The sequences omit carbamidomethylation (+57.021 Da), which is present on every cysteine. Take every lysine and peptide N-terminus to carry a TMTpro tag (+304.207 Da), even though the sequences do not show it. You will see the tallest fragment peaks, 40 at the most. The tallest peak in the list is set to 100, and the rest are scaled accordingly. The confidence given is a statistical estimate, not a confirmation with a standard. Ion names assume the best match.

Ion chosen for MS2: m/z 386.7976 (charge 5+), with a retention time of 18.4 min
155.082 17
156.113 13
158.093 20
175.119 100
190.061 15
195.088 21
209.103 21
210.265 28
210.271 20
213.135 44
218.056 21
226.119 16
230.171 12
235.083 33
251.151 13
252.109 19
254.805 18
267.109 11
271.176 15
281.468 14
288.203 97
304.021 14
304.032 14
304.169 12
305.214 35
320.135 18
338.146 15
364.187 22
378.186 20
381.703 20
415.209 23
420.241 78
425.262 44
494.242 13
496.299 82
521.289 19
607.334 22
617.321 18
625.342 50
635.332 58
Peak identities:
155.082 → GP internal
158.093 → y1-17
175.119 → y1
195.088 → HG internal
209.103 → AH internal
213.135 → y3^2
226.119 → PQ internal
251.151 → HL internal
252.109 → NH internal
254.805 → y6^3
267.109 → HE internal
271.176 → y2-17
288.203 → y2
304.169 → y5-18^2
305.214 → intact tag
320.135 → HEA-18 internal
338.146 → HEA internal
378.186 → b4-17^2
381.703 → y6^2
415.209 → b5^2
420.241 → b1
425.262 → y3
494.242 → y8-17^2
496.299 → y4
521.289 → b2
607.334 → a3
617.321 → b3-18
625.342 → y5
635.332 → b3
Leading candidate: DTNHGPQNHEAHLR (99%)
Modified residues: only the fixed ones
Calculated monoisotopic mass: 1928.9526 Da
Share of listed intensity explained: 82%
Precursor neutral mass: 1928.952 Da
Order not fixed by the main ion series: H4-G5, P6-N8

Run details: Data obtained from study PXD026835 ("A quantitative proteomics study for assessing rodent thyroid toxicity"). The analysed material came from Rattus norvegicus. Sample details: strain: Wistar (RjHan:WI), male; material: liver; fraction: 2. Digested with trypsin. Note that the data were acquired on Q Exactive HF with HCD fragmentation.